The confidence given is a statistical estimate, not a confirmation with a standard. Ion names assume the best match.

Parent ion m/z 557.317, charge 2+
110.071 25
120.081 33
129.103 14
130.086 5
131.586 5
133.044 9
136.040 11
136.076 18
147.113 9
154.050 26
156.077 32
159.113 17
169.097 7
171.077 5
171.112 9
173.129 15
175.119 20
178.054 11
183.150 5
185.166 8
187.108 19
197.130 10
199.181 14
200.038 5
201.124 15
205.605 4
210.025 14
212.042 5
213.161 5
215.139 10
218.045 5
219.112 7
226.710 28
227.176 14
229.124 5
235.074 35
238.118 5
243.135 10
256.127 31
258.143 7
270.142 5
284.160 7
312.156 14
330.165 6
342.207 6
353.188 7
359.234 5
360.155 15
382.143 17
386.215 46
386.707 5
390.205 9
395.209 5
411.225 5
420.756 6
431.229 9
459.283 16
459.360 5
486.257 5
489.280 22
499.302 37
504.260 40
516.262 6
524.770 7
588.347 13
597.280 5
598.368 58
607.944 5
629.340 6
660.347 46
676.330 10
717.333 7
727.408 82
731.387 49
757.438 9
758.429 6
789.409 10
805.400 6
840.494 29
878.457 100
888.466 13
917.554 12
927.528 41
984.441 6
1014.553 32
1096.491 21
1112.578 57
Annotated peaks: 159.113 = a2, 169.097 = b2-H2O, 175.119 = y1, 187.108 = b2, 256.127 = b3-H2O, 312.156 = internal-SLE-H2O, 330.165 = internal-SLE, 386.215 = y3, 420.756 = y7++, 499.302 = y4, 516.262 = b5, 598.368 = y5, 727.408 = y6, 840.494 = y7, 927.528 = y8, 1014.553 = y9
Likeliest peptide: VSSLEVLPNR (confidence 0.99)
Modified residues: none
Calculated mass: 1112.6190 Da
Intensity explained: 31%
Backbone bonds with an ion: 8 of 9
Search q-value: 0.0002
Source protein: Spindlin-3 (SPIN3, Q5JUX0)
Location: 104-113
Organism: Homo sapiens
Stretches of unproven order: P8-N9

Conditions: Sample organism: Homo sapiens. The sample: material: cell lysate immunoprecipitate; genotype: USP20-Flag overexpression; treatment: anti-Flag (USP20-Flag) pull-down. Protein digestion was performed with trypsin. Run on Orbitrap Exploris 480. The peak lists were processed by MaxQuant, which moves fragments of known charge to their 1+ m/z.